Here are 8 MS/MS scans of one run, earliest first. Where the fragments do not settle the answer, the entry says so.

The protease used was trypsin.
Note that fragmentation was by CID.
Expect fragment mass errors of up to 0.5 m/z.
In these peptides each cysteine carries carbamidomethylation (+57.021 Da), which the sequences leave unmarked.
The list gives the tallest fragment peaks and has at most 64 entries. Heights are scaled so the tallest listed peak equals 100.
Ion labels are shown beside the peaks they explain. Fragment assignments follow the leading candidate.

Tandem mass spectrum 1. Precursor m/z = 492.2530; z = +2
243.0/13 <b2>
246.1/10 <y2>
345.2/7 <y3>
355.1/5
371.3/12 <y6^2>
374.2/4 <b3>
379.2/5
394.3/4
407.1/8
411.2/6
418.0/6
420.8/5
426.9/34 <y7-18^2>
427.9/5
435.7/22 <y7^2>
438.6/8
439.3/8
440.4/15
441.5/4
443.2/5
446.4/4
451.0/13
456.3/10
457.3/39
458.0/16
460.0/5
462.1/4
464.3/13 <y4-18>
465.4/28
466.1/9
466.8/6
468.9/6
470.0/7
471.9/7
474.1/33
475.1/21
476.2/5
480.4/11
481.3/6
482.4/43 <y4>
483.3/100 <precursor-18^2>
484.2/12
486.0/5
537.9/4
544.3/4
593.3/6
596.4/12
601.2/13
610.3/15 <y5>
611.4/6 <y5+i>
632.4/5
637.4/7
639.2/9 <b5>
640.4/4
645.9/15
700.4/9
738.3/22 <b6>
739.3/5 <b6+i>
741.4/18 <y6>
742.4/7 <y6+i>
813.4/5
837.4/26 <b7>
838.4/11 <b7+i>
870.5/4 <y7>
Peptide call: [+42.0106]-AEMQHVVK [95%]
PTMs: acetylation on the N-terminus
Mass error: +0.9 ppm

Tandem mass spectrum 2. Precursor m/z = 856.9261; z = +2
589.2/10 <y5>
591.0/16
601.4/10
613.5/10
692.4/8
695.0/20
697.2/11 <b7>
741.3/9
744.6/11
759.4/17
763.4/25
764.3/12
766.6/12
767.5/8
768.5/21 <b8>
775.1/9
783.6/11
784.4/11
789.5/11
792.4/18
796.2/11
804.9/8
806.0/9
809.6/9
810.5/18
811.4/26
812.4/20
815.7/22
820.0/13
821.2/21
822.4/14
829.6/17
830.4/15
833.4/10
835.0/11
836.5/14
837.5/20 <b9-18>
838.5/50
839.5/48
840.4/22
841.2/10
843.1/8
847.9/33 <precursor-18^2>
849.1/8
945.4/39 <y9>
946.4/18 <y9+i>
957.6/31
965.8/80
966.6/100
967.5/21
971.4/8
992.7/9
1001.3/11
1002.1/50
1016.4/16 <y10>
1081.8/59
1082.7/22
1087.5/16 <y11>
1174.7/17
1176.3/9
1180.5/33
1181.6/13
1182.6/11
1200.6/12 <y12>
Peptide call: VADQVLAASPGDEDAVR [80%]

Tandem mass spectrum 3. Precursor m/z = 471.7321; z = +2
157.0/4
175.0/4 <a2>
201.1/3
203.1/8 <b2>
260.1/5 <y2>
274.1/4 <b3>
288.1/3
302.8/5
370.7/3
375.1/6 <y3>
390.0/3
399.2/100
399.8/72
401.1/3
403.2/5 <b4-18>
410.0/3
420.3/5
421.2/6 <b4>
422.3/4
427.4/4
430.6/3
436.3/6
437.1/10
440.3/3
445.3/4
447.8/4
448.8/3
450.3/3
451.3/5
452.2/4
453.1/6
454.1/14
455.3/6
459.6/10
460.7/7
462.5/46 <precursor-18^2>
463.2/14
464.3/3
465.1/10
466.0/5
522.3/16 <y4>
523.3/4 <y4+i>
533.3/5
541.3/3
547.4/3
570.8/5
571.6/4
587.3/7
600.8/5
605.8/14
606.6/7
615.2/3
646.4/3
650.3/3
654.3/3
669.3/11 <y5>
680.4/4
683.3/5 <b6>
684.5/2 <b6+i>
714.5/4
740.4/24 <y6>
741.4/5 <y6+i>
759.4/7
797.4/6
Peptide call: SDAFFDLK [80%]

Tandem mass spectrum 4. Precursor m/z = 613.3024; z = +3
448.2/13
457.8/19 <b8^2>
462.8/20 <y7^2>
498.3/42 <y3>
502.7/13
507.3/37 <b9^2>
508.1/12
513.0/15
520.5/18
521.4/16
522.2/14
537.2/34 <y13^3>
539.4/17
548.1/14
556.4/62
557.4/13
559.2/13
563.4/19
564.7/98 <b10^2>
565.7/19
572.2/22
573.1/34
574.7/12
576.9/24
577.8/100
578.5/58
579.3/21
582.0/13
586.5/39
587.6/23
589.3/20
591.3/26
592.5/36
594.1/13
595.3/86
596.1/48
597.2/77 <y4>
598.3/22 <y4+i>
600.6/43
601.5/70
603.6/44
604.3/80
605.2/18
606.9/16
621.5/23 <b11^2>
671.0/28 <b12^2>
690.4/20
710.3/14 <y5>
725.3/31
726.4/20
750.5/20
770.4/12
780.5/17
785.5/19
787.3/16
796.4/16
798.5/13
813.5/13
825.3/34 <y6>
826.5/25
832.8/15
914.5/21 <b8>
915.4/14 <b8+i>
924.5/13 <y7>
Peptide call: QTFHSDVVVDLVCYR [40%]; else QTFHSDVVVDIVCYR [40%]
The sequence fits with Ile and with Leu.

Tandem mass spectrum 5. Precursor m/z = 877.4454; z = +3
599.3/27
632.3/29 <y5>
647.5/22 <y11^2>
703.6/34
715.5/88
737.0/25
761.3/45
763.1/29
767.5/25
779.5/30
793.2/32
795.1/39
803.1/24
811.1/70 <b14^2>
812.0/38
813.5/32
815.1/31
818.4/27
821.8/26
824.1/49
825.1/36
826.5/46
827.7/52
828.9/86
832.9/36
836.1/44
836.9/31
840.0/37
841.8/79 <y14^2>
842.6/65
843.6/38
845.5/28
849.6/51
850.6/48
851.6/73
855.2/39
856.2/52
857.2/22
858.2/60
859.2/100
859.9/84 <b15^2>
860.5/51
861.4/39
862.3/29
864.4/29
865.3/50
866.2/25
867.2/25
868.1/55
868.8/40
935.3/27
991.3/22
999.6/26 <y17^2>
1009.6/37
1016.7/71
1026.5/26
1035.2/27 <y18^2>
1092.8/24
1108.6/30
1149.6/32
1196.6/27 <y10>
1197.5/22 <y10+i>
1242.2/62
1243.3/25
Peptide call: NRYAGAAFPFELPWPPALRADDR [35%]

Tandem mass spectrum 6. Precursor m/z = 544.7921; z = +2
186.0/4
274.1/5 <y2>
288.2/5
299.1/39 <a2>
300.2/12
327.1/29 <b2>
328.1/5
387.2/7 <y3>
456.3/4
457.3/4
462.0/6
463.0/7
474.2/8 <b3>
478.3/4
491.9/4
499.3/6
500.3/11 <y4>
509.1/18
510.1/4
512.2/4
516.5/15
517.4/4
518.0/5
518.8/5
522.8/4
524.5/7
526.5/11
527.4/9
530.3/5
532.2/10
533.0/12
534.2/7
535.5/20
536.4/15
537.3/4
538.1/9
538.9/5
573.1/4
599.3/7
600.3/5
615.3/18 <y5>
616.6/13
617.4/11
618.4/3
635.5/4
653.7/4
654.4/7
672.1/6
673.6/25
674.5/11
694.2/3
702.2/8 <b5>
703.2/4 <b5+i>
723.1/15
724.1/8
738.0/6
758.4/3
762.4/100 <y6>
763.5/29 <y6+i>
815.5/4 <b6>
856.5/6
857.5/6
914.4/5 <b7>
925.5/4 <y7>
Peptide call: YYFDLIVR [95%]
PTMs: none
Mass error: -0.5 ppm

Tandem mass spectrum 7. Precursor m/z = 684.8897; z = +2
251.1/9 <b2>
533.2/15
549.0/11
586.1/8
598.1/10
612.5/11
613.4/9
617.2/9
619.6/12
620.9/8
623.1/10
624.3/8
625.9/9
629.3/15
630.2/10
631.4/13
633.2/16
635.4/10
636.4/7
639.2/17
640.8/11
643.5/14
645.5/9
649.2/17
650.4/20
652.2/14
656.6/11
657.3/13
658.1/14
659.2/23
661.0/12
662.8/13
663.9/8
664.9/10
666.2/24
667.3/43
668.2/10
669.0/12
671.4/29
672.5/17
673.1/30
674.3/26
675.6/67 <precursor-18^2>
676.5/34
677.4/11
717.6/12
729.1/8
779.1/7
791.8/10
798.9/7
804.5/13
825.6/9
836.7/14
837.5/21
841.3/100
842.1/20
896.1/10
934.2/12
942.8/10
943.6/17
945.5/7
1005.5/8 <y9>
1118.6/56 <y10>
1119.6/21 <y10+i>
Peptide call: HILDTIIESLSK [30%]

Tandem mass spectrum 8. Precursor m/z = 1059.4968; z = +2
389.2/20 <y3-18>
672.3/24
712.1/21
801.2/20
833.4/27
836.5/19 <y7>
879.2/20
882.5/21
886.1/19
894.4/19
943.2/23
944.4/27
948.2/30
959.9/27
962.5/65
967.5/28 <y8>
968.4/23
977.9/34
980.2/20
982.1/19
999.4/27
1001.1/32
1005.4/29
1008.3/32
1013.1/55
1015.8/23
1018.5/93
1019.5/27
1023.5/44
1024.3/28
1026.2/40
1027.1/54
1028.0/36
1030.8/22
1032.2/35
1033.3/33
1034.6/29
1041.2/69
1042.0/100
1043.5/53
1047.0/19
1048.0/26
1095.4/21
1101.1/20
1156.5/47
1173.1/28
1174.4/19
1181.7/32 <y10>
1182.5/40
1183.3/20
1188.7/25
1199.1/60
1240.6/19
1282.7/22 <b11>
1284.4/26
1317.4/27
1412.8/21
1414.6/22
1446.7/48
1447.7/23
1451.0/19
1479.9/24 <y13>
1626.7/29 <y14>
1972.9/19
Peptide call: NYDVFNALDVMENEGFLK [45%]